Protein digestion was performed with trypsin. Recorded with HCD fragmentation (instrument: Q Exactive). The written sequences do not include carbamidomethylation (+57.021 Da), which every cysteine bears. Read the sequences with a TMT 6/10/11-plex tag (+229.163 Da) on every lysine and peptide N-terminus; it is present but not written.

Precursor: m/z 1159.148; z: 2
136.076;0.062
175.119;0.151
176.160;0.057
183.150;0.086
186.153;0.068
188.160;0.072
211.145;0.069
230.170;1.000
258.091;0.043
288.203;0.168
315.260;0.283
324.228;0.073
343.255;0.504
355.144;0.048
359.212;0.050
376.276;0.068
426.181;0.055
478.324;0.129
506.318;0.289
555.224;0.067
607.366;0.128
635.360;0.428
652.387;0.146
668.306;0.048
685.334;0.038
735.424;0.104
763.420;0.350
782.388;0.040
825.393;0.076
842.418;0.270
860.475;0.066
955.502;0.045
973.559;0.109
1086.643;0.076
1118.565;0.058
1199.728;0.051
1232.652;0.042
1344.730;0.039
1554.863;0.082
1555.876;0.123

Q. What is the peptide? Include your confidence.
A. {"LYEQPILIYIPPCAELR": "99%"}

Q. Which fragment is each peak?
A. 230.170 tag ion; 343.255 b1; 635.360 b3; 763.420 b4; 506.318 b2; 315.260 a1; 842.418 y7; 288.203 y2; 175.119 y1; 478.324 a2; 607.366 a3; 1555.876 y13 13C; 973.559 b6; 735.424 a4; 183.150 internal PI-CO; 1554.863 y13; 1086.643 b7; 825.393 y7-NH3; 324.228 internal PIL; 211.145 internal PI; 555.224 internal PPCAE; 860.475 b5; 136.076 immonium Y; 1118.565 y9; 426.181 internal PPCA; 1199.728 b8; 668.306 internal PPCAEL; 355.144 internal PPC; 955.502 y8; 258.091 internal PC; 1344.730 y11